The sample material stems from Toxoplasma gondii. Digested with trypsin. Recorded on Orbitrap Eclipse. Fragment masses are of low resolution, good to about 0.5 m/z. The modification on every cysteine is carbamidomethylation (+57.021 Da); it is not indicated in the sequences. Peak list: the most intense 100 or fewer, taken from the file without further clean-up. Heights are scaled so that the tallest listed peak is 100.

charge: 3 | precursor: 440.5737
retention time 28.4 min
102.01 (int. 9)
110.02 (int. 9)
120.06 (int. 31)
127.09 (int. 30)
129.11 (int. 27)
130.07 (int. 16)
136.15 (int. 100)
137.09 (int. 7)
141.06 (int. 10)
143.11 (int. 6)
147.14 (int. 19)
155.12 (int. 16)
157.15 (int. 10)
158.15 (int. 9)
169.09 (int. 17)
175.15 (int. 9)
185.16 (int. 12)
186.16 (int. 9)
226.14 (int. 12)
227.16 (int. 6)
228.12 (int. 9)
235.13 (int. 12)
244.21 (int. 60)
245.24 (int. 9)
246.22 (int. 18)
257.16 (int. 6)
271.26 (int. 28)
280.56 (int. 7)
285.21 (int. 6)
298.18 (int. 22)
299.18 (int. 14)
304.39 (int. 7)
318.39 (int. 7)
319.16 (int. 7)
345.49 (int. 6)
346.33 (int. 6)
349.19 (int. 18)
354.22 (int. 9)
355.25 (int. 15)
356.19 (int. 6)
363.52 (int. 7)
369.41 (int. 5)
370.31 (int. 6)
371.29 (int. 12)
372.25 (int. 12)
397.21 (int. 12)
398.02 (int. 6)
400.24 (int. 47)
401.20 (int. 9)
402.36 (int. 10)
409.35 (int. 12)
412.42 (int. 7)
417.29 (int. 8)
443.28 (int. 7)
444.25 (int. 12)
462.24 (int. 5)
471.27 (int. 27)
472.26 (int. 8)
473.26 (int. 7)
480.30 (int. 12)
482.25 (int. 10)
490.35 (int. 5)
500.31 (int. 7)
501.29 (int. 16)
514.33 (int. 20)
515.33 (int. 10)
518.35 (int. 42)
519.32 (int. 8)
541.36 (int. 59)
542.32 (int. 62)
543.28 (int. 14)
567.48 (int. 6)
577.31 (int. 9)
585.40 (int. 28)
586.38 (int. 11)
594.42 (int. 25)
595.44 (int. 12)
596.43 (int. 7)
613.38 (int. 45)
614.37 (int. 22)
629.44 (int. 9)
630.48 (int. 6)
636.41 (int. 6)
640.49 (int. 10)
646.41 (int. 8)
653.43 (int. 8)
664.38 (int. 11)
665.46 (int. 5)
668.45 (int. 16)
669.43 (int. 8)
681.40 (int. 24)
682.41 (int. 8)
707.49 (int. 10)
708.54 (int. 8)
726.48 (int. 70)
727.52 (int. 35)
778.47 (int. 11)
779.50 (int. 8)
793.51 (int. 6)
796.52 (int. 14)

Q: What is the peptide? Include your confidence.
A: {"RNEAAALNAYVK": "99%"}

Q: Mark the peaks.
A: 147.14 is y1, 246.22 is y2, 409.35 is y3, 480.30 is y4, 594.42 is y5, 707.49 is y6, 354.22 is y6^2, 778.47 is y7, 271.26 is b2, 400.24 is b3, 471.27 is b4, 542.32 is b5, 613.38 is b6, 726.48 is b7, 577.31 is y5-17, 372.25 is a3, 443.28 is a4, 514.33 is a5, 129.11 is a1 or y1-18, 136.15 is Y immonium, 401.20 is b3 iso1, 472.26 is b4 iso1, 543.28 is b5 iso1, 595.44 is y5 iso1, 614.37 is b6 iso1, 727.52 is b7 iso1

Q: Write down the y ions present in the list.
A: y1, y2, y3, y4, y5, y6 and y7.

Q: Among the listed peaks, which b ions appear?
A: b2, b3, b4, b5, b6 and b7.

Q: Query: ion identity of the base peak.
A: At m/z 136.15: Y immonium, corresponding to the immonium ion of tyrosine.

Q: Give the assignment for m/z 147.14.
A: m/z 147.14 = y1; the last residue (K), charge 1+.